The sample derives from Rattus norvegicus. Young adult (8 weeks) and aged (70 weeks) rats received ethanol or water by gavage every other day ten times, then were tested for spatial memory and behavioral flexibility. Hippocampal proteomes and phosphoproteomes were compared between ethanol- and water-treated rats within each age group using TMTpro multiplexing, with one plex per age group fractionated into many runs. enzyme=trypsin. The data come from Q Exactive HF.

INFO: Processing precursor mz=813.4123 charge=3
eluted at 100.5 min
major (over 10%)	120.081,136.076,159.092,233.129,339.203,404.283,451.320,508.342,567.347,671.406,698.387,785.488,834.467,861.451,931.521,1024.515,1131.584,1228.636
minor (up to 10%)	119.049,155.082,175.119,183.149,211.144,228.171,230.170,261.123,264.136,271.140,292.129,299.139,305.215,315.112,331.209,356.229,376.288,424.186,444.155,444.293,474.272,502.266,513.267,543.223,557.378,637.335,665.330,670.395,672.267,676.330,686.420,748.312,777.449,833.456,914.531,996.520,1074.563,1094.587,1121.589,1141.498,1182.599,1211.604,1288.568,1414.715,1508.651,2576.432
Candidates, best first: {"[TMTpro]-VYMYYWPGC[Carbamidomethyl]EVEILGVR": "confident, 99%"}
Calculated mass: 2437.2135 Da; Precursor error: +0.6 ppm; Bond coverage: 15 of 16; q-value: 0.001; Protein: Glycerophosphocholine cholinephosphodiesterase ENPP6 (Enpp6, B0BND0); Residues: 134-150; Organism: Rattus norvegicus; Neutral mass: 2437.215 Da
Marked peaks: 136.076: Y immonium, 1228.636: y(11), 861.451: b(4), 159.092: W immonium, 698.387: b(3), 1024.515: b(5), 1131.584: y(10), 567.347: b(2), 785.488: y(7), 404.283: b(1), 686.420: y(6), 914.531: y(8), 996.520: a(5), 1074.563: y(9), 557.378: y(5), 444.155: internal PGC[Carbamidomethyl]E, 175.119: y(1), 833.456: a(4), 672.267: internal PGC[Carbamidomethyl]EVE, 444.293: y(4), 1211.604: y(11)-NH3, 305.215: tag ion, 315.112: internal PGC[Carbamidomethyl], 331.209: y(3), 155.082: internal PG, 376.288: a(1), 543.223: internal PGC[Carbamidomethyl]EV, 670.395: a(3), 1414.715: y(12)